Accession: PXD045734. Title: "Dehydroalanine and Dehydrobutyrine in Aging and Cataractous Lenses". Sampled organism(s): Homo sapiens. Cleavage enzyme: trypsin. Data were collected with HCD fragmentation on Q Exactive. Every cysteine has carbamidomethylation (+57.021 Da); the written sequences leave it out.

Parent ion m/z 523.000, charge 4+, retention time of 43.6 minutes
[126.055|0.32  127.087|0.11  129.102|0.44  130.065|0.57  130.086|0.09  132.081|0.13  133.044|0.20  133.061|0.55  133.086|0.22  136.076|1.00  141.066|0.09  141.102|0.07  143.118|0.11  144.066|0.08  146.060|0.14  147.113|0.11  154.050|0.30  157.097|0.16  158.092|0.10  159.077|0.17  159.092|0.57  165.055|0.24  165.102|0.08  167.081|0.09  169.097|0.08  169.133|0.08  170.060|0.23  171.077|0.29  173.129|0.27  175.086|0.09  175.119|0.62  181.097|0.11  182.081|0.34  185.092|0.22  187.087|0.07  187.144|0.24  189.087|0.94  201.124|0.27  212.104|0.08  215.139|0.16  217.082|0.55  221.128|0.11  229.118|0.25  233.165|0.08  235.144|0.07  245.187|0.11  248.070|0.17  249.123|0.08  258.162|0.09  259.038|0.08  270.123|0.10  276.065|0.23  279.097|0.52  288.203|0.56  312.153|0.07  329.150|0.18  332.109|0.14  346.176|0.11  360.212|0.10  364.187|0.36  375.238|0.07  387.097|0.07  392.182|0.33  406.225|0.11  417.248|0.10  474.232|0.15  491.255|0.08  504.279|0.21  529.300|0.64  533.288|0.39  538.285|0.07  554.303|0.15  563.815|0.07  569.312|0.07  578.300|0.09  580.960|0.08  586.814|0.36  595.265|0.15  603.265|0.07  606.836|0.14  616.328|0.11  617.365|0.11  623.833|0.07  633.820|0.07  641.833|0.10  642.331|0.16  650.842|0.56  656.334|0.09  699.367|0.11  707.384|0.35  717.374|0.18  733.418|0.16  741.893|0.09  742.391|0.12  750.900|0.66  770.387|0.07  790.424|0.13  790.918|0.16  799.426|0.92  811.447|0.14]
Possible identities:
* SEDCPSIQDRFHLSEIR - very strong
Mods: only the fixed ones
Molecular formula: C87H137N27O31S
Calculated monoisotopic mass: 2087.9695 Da
Matched intensity: 38%
Bonds covered: 13 of 16
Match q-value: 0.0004
Protein's organism: Homo sapiens
Measured neutral mass: 2087.971 Da
Cleavage: one end was not made by the enzyme
Peak identities: y1 = 175.12, y2 = 288.20, y3 = 417.25, y4 = 504.28, y5 = 617.37, y8²⁺ = 529.30, y9²⁺ = 586.81, y10²⁺ = 650.84, y11²⁺ = 707.38, y12²⁺ = 750.90, y13²⁺ = 799.43, y13³⁺ = 533.29, b2 = 217.08, b3 = 332.11, y1-NH3 = 158.09, y9-NH3²⁺ = 578.30, y10-H2O²⁺ = 641.83, y10-NH3²⁺ = 642.33, y12-H2O²⁺ = 741.89, y12-NH3²⁺ = 742.39, y13-H2O²⁺ = 790.42, y13-NH3²⁺ = 790.92, a2 = 189.09, C(cam) immonium = 133.04